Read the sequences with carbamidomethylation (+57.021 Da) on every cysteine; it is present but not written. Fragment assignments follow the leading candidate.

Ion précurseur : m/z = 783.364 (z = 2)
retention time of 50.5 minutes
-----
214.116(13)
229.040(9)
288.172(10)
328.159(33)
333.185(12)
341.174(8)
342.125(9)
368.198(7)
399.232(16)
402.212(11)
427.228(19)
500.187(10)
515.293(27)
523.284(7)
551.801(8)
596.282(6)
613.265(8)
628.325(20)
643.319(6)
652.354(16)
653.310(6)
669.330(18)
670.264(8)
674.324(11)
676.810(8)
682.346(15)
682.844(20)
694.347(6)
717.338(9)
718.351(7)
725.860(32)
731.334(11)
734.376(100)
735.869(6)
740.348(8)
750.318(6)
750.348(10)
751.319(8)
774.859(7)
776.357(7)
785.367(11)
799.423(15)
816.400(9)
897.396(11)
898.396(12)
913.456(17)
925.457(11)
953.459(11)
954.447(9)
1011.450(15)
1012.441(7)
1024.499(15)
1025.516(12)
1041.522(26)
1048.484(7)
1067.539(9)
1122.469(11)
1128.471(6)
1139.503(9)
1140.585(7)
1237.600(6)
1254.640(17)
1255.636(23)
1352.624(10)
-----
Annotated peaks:
500.187  y3 +S(+79.97)WK
613.265  y4 +I
750.348  y5 +H
897.396  y6 +F
1011.450  y7 +N
1139.503  y8 +Q
1352.624  y10 +NV
676.810  y10^2+
214.116  b2 +NV
328.159  b3 +N
427.228  b4 +V
669.330  b6 +QN
816.400  b7 +F
953.459  b8 +H
402.212  y3-H3PO4
515.293  y4-H3PO4
652.354  y5-H3PO4
799.423  y6-H3PO4
913.456  y7-H3PO4
1041.522  y8-H3PO4
1122.469  y8-NH3
1140.585  y9-H3PO4
1254.640  y10-H3PO4
717.338  y11-H2O^2+
399.232  a4
925.457  a8
734.376  p-H3PO4^2+
774.859  p-NH3^2+
898.396  y6 iso1
1255.636  y10-H3PO4 iso1
Ranked matches:
1. NVNVQNFHIS(+79.97)WK [secure]
Mods: phosphorylation on S10; Theoretical neutral mass: 1564.7188 Da; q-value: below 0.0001; Protein match: Alpha-actinin-4 (ACTN4, O43707); Location: 182-193; Taxon: Homo sapiens; Observed mass: 1564.713 Da

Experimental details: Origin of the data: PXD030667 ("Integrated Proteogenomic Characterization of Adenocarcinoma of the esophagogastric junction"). This one is from Homo sapiens. The proteins had been digested by trypsin. The data come from autoflex.